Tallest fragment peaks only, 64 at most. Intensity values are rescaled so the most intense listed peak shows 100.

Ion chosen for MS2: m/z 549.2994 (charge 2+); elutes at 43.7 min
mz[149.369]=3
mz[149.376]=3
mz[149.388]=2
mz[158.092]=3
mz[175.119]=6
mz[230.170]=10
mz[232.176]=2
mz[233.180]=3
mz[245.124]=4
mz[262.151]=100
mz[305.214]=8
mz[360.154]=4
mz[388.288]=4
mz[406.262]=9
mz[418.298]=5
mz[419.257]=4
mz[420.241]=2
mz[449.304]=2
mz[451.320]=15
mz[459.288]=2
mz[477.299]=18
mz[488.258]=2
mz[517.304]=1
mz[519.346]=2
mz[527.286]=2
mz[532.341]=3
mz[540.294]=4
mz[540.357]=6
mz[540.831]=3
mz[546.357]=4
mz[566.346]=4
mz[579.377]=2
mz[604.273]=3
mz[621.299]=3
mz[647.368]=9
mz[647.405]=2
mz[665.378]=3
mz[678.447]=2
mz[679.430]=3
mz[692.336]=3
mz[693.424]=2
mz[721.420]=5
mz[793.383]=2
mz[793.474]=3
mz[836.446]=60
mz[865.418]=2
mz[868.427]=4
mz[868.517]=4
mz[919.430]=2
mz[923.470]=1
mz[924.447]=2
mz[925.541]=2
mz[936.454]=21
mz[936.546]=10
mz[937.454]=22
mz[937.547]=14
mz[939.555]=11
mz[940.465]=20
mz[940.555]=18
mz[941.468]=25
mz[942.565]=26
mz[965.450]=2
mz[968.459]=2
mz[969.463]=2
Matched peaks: 158.09 y1-NH3, 175.12 y1, 245.12 y2-NH3, 262.15 y2, 305.21 tag ion, 360.15 y3-NH3, 406.26 b1, 449.30 a2, 459.29 b2-H2O, 477.30 b2, 540.29 parent-H2O^2, 546.36 a3, 604.27 y5-NH3, 621.30 y5, 692.34 y6, 693.42 a4, 721.42 b4, 836.45 b5, 923.47 b6
Best candidate: (+304.21)-TAPFDSR [firm]
Theoretical neutral mass: 1096.5838 Da; Precursor error: +0.4 ppm; Cleavages seen: 5 of 6; Species: Homo sapiens; Precursor neutral mass: 1096.584 Da; Order not shown by the fragments: P3-F4

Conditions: organism=Homo sapiens. Conditions of this sample: strain: GSC456; material: glioblastoma stem cells; health: glioblastoma; fraction: 04. Digestion protease: trypsin. These are HCD spectra acquired on Orbitrap Fusion Lumos.